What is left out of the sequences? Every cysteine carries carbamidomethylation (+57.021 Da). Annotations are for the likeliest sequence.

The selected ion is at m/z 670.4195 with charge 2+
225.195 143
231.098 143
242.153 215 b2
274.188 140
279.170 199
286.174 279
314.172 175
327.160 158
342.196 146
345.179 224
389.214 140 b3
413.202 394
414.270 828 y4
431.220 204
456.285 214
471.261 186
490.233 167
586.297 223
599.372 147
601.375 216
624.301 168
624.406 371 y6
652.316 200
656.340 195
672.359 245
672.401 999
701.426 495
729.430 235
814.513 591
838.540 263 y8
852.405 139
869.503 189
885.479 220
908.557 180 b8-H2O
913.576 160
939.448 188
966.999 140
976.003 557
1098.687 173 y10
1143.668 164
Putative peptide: QLFLLTPLPLGK
How sure: 0.90
Not ruled out: none
Modified residues: none
Formula: C66H110N14O15
Backbone bonds with an ion: 5 of 11
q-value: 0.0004
Residues whose order the peaks leave open: Q1-L2, L5-T6, P7-L8, P9-K12

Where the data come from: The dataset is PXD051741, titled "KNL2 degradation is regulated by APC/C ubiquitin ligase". The analysed material came from Arabidopsis thaliana. The sample: extract: IgG bead affinity purification, in-gel tryptic digest. Cleaved with trypsin. Spectrometer: maXis.